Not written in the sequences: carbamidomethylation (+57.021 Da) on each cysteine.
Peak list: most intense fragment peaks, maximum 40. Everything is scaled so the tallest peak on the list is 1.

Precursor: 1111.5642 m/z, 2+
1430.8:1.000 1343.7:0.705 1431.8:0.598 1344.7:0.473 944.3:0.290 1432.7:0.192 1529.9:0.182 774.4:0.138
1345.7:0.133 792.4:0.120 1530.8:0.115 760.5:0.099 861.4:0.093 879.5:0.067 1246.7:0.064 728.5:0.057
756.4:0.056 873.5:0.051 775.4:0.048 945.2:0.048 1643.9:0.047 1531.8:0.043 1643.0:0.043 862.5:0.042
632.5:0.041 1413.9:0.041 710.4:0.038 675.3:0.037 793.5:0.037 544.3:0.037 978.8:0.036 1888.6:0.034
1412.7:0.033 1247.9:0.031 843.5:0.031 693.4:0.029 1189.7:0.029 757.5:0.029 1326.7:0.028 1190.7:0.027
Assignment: M[Oxidation]TSPFLVSPGSTQIQNTIER, probability 0.99
Formula: C95H156N26O33S | Cleavages seen: 10 of 19 | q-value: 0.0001 | From protein: Aconitate hydratase A (B9G79_05435, A0A1Z3N6I1) | Taxon: Bdellovibrio bacteriovorus | Stretches of unproven order: M1-S3, P4-F5, S11-Q13, N16-R20
Interpreted peaks:
1430.8:1.000(y13) 1343.7:0.705(y12) 1431.8:0.598(y13 M+1) 1344.7:0.473(y12 M+1) 944.3:0.290(y17(2+)) 1432.7:0.192(?) 1529.9:0.182(y14) 774.4:0.138(b7-H2O)
1345.7:0.133(?) 792.4:0.120(b7) 1530.8:0.115(y14 M+1) 760.5:0.099(y6) 861.4:0.093(b8-H2O) 879.5:0.067(b8) 1246.7:0.064(y11) 728.5:0.057(?)
756.4:0.056(y14-H2O(2+)) 873.5:0.051(y7) 775.4:0.048(?) 945.2:0.048(?) 1643.9:0.047(y15 M+1) 1531.8:0.043(?) 1643.0:0.043(y15) 862.5:0.042(b8-H2O M+1)
632.5:0.041(y5) 1413.9:0.041(y13-NH3) 710.4:0.038(?) 675.3:0.037(b6-H2O) 793.5:0.037(b7 M+1) 544.3:0.037(?) 978.8:0.036(?) 1888.6:0.034(?)
1412.7:0.033(y13-H2O) 1247.9:0.031(y11 M+1) 843.5:0.031(?) 693.4:0.029(b6) 1189.7:0.029(y10) 757.5:0.029(?) 1326.7:0.028(y12-NH3) 1190.7:0.027(?)

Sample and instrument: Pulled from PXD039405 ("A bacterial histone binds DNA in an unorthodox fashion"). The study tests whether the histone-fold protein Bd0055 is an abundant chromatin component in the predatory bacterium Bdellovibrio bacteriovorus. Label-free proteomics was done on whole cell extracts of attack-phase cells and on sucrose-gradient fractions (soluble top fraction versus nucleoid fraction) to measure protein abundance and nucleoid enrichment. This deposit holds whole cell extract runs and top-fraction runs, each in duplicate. Digestion was done with trypsin. MS/MS fragmentation: CID. Fragment m/z values are accurate only to about 0.5.